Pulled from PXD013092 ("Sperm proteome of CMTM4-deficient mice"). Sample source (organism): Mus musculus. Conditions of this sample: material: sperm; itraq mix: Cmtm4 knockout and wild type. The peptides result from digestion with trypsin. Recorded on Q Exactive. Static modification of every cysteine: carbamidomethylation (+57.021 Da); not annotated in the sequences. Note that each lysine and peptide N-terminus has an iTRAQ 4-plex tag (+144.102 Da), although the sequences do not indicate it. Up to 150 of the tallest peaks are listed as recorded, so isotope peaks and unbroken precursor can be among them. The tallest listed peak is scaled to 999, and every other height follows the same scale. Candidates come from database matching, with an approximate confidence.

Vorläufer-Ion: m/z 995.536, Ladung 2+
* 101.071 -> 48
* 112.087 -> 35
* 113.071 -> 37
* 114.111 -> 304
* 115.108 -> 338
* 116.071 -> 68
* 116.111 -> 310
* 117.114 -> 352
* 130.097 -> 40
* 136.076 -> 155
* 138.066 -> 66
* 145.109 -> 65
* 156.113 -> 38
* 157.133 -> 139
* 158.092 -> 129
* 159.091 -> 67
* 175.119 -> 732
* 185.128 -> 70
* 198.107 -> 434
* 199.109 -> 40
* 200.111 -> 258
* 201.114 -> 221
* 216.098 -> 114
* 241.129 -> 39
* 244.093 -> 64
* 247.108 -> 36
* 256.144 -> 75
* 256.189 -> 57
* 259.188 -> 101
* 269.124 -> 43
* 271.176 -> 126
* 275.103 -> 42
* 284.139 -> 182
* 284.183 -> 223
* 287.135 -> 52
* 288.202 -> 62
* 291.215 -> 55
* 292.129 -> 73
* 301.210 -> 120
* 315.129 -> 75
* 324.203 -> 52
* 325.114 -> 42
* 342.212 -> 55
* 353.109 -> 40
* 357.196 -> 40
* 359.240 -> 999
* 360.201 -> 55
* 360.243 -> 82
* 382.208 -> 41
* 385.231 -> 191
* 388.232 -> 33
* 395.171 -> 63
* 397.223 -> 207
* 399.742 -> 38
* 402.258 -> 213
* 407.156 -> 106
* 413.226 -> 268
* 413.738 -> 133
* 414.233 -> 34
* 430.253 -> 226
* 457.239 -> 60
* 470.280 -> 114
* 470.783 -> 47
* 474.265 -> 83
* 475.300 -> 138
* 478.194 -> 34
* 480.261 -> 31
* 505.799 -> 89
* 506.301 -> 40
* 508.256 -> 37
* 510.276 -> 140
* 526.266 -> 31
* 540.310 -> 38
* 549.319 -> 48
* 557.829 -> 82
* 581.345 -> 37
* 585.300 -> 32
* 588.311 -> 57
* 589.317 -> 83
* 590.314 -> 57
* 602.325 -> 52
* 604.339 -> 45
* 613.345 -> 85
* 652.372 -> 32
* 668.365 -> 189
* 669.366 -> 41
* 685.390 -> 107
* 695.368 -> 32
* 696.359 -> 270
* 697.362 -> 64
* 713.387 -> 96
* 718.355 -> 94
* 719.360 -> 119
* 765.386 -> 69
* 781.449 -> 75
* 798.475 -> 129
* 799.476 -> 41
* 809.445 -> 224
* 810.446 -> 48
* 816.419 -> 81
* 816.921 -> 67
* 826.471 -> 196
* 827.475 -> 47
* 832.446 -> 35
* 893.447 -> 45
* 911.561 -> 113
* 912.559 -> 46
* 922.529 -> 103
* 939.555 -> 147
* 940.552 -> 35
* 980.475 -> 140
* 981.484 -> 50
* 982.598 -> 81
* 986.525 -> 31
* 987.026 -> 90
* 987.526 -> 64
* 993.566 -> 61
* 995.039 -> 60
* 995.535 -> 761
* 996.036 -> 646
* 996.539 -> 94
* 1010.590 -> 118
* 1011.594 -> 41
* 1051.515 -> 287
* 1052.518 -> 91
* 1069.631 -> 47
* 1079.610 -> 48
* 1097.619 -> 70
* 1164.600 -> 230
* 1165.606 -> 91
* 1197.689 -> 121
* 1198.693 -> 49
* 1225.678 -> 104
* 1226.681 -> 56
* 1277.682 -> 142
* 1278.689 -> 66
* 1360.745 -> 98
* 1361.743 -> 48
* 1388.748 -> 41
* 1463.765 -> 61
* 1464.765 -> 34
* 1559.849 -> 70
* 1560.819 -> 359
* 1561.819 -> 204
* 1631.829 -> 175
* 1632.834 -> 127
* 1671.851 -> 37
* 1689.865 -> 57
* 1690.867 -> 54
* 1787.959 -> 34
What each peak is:
ion	m/z
y1	175.119
y2	288.202
y3	359.240
y4	474.265
y5	602.325
y6	765.386
y7	893.447
y8	980.475
y9	1051.515
y9²⁺	526.266
y10	1164.600
y11	1277.682
y12	1463.765
y13	1560.819
y14	1689.865
b1	301.210
b2	430.253
b4	713.387
b5	826.471
b6	939.555
b7	1010.590
b7²⁺	505.799
b8	1097.619
b8²⁺	549.319
b9	1225.678
b9²⁺	613.345
b10	1388.748
b12	1631.829
b12²⁺	816.419
y1-NH3	158.092
y2-NH3	271.176
y3-NH3	342.212
y4-NH3	457.239
y5-NH3	585.300
y14-H2O	1671.851
b2-NH3	413.226
b3-NH3	510.276
b4-H2O	695.368
b4-NH3	696.359
b5-NH3	809.445
b6-NH3	922.529
b7-NH3	993.566
b8-H2O	1079.610
b8-H2O²⁺	540.310
b9-H2O²⁺	604.339
a2	402.258
a4	685.390
a5	798.475
a6	911.561
a7	982.598
a8	1069.631
a9	1197.689
a10	1360.745
parent-H2O²⁺	986.525
parent-NH3²⁺	987.026
parent²⁺	995.535
LA-CO internal	157.133
LA internal	185.128
SQ internal	216.098
QD internal	244.093
PW-CO internal	256.144
ASQ-H2O internal	269.124
PW internal	284.139
ASQ internal	287.135
QY internal	292.129
QDA internal	315.129
PWL internal	397.223
YQD internal	407.156
YQDA internal	478.194
PWLLA internal	581.345
imm. Q	101.071
imm. R-NH3	112.087
imm. Y	136.076
imm. W	159.091
tag ion	145.109
reporter	114.111
reporter	115.108
reporter	116.111
reporter	117.114
y3 M+1	360.243
b2-NH3 M+1	414.233
b7²⁺ M+1	506.301
b4-NH3 M+1	697.362
a5 M+1	799.476
b5-NH3 M+1	810.446
b12²⁺ M+1	816.921
b5 M+1	827.475
a6 M+1	912.559
b6 M+1	940.552
y8 M+1	981.484
parent-NH3²⁺ M+1	987.526
parent²⁺ M+1	996.036
parent²⁺ M+2	996.539
b7 M+1	1011.594
y9 M+1	1052.518
y10 M+1	1165.606
a9 M+1	1198.693
b9 M+1	1226.681
y11 M+1	1278.689
a10 M+1	1361.743
y12 M+1	1464.765
y13 M+1	1561.819
b12 M+1	1632.834
y14 M+1	1690.867
Top candidate: REPWLLASQYQDAIR
Posterior probability: 0.99
Mods: only the fixed ones
Elemental formula: C87[13C]3H140N25[15N]O25
Calculated mass: 1989.0554 Da
Share of listed intensity explained: 78%
Measured neutral mass: 1989.057 Da
Residues the ladder does not order: none